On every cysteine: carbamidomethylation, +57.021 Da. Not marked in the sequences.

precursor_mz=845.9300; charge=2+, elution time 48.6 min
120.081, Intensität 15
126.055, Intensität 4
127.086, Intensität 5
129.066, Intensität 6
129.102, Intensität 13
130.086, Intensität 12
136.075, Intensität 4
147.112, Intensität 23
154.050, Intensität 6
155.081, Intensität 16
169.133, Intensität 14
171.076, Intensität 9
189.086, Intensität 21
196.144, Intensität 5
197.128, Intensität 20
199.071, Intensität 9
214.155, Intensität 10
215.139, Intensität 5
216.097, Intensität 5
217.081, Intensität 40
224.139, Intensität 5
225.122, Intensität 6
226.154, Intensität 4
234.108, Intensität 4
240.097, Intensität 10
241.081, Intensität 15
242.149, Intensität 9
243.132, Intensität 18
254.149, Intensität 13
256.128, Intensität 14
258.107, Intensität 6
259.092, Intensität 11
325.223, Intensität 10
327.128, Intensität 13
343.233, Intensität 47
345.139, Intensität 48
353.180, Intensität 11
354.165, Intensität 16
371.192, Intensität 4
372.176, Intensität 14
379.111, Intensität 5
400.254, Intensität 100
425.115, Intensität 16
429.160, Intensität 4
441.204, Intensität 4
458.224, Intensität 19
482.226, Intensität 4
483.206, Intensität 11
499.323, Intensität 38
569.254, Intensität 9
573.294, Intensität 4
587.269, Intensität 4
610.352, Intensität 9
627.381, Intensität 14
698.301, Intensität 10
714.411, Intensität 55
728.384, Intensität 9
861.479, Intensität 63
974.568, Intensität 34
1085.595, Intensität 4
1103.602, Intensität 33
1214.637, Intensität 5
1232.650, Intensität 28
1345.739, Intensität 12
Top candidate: SEQLEELFSQVGPVK selected as M+1
Confidence: fairly high, 90%
Mods: none
Share of listed intensity explained: 89%
Bonds covered: 12 of 14
From protein: RNA-binding protein 28 (RBM28, Q9NW13)
Species: Homo sapiens
Precursor neutral mass: 1689.845 Da (M+1 peak)
Marked peaks: Imm-F at 120.081, int GP-CO at 127.086, y1-H2O at 129.102, y1-NH3 at 130.086, y1 at 147.112, int GP at 155.081, int PV-CO at 169.133, a2 at 189.086, int PV at 197.128, b2-H2O at 199.071, int QL-CO at 214.155, int LE-CO at 215.139, int SQ at 216.097, b2 at 217.081, int LE-H2O at 225.122, int EQ-H2O at 240.097, int EE-H2O at 241.081, int QL at 242.149, int LE at 243.132, int VGP at 254.149, int EQ at 258.107, int EE at 259.092, y3-H2O at 325.223, b3-H2O at 327.128, y3 at 343.233, b3 at 345.139, int EQL-H2O at 353.180, int LEE-H2O at 354.165, int EQL at 371.192, int LEE at 372.176, y4 at 400.254, b4 at 458.224, y5 at 499.323, b5-H2O at 569.254, b5 at 587.269, y6-NH3 at 610.352, y6 at 627.381, b6-H2O at 698.301, y7 at 714.411, y8 at 861.479, y9 at 974.568, y10-H2O at 1085.595, y10 at 1103.602, y11-H2O at 1214.637, y11 at 1232.650, y12 at 1345.739

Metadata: The biological material was derived from Homo sapiens. The proteins underwent trypsin digestion. Fragmentation technique: HCD.